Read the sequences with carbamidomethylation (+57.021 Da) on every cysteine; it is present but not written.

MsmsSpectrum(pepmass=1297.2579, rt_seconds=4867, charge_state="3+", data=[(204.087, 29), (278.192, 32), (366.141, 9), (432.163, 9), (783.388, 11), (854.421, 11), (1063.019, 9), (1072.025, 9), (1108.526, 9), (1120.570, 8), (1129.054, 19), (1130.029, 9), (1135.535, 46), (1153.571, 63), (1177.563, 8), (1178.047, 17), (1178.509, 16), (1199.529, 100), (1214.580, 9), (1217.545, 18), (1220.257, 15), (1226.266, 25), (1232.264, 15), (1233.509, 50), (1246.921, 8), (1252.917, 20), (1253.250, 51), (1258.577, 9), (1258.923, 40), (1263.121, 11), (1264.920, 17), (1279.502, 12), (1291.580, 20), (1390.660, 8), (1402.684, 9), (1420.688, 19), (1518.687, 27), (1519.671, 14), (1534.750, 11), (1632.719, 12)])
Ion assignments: 783.388 = y7; 854.421 = y8 +A; 1153.571 = y11 +PTT; 1518.687 = y14 +PTS[Phospho]; 1632.719 = y15 +N; 1420.688 = y14-H3PO4; 1534.750 = y15-H3PO4; 1178.047 = b22-NH3^2; 1291.580 = precursor-NH3^3
ID: QHS[Phospho]NPGHAGPFPVVSVHNTTINPTS[Phospho]PTTATMANANR[Label:13C(6)]
Estimated probability: 30%
Other possibilities: QHSNPGHAGPFPVVS[Phospho]VHNTTINPTS[Phospho]PTTATMANANR[Label:13C(6)] (15%); QHSNPGHAGPFPVVSVHNT[Phospho]TINPTS[Phospho]PTTATMANANR[Label:13C(6)] (5%); anything else (50%)
The peaks do not settle the modification site.

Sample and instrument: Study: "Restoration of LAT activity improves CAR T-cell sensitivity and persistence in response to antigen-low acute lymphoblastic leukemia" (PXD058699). Material from Homo sapiens was analysed. Recorded for this sample: strain: Jurkat (CD22BBz CAR clone) co-incubated with NALM6; material: cells; time: 15 min co-incubation; extract: phosphopeptides (TiO2 and Fe-NTA enrichment); fraction: high pH fraction 5. Proteolysis: trypsin. Acquisition details: instrument Q Exactive HF-X, fragmentation HCD.